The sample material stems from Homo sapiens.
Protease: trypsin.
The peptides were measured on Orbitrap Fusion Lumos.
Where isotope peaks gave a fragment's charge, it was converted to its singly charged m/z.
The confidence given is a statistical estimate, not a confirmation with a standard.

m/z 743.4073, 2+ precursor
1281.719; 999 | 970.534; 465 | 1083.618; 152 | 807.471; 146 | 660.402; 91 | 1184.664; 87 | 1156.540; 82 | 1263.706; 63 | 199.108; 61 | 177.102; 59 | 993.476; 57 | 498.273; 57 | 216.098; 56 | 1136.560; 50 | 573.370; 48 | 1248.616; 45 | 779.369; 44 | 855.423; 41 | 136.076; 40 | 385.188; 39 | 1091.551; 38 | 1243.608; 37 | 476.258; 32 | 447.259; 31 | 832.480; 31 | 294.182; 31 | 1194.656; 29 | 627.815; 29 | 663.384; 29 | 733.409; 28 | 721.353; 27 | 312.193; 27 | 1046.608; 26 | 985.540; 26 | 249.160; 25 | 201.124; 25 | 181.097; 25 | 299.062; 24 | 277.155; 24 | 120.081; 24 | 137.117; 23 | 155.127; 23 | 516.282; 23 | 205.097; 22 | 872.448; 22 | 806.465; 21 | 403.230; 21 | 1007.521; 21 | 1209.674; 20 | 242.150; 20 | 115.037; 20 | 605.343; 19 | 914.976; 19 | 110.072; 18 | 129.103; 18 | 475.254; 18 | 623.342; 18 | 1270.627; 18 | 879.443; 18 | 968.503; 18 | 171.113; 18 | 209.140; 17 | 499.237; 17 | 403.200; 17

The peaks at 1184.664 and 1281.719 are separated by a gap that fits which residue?
The gap amounts to 97.055; the matching residue is proline (P) at residue mass 97.053.

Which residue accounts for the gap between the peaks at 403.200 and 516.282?
Gap: 113.082 | Match: leucine or isoleucine (L/I) | Residue mass: 113.084

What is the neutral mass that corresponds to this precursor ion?
Taking the proton mass 1.00728 off the m/z and then multiplying by 2 gives 1484.800 Da.

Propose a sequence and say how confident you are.
GFPTIYFSPANK[Label:13C(6)15N(2)]K[Label:13C(6)15N(2)] (confidence 99%)

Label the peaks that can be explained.
155.127,y1
573.370,y5
660.402,y6
807.471,y7
970.534,y8
1083.618,y9
1184.664,y10
1281.719,y11
205.097,b2
403.200,b4
516.282,b5
137.117,y1-H2O
1263.706,y11-H2O
385.188,b4-H2O
498.273,b5-H2O
177.102,a2
171.113,internal-PT-CO
181.097,internal-PT-H2O
199.108,internal-PT
249.160,internal-IY-CO
277.155,internal-IY
294.182,internal-PTI-H2O
312.193,internal-PTI
475.254,internal-PTIY
120.081,immonium F
136.076,immonium Y

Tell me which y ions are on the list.
y1, y5, y6, y7, y8, y9, y10 and y11.

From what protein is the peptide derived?
Protein disulfide-isomerase A3 (PDIA3, P30101), residues 449 to 461.

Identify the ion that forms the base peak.
m/z 1281.719: y11, the last 11 residues (PTIYFSPANKK), charge 1+.

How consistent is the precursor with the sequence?
That is an error of +0.1 ppm, since the calculated m/z is 743.4072.